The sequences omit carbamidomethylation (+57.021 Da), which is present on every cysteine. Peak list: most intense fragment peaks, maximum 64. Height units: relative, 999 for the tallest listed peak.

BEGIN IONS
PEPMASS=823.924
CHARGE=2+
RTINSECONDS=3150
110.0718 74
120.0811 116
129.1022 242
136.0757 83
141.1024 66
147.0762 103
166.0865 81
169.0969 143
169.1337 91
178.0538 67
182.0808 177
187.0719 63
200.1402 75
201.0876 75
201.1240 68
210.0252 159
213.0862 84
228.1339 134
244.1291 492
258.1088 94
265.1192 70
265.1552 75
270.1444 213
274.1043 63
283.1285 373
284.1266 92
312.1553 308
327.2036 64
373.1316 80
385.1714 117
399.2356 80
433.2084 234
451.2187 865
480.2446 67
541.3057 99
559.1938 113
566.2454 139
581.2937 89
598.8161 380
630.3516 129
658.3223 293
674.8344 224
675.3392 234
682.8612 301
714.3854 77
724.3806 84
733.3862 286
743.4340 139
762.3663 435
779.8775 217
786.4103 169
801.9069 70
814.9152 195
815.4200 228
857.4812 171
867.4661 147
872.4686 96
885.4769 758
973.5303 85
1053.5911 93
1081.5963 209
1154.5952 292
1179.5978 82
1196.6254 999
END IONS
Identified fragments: y(1) = 182.0808, y(2) = 283.1285, y(4) = 451.2187, y(5) = 566.2454, y(7) = 762.3663, b(3) = 399.2356, b(7) = 786.4103, b(8) = 885.4769, b(10) = 1081.5963, b(10)^2 = 541.3057, b(11) = 1196.6254, b(11)^2 = 598.8161, b(13)^2 = 682.8612, b(14)^2 = 733.3862, y(2)-H2O = 265.1192, y(4)-H2O = 433.2084, b(8)-H2O = 867.4661, b(11)-NH3 = 1179.5978, b(14)-H2O^2 = 724.3806, a(8) = 857.4812, precursor-H2O^2 = 814.9152, internal-PA-CO = 141.1024, internal-PA = 169.0969, internal-EG = 187.0719, internal-DP = 213.0862, internal-DK = 244.1291, internal-PAT = 270.1444, internal-EGS = 274.1043, internal-PVD = 312.1553, internal-DPAT = 385.1714, internal-PVDPA = 480.2446, internal-PVDPAT = 581.2937, Imm-Y = 136.0757, precursor-H2O^2 isotope = 815.4200
Suggested sequence: RIEGSDKVPVDPATY
ID confidence: 99%
Runners-up: none found
Mods: none
Monoisotopic mass: 1645.8312 Da
Intensity explained: 69%
Bond coverage: 7 of 14
Protein's organism: Bos taurus
Observed mass: 1645.833 Da
Order not shown by the fragments: R1-E3, G4-K7, P9-V10, P12-A13

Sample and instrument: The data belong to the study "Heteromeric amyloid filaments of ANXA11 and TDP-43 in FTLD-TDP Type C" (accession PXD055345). Organism: Homo sapiens. Digested with chymotrypsin. Instrument: Q Exactive Plus (fragmentation by HCD).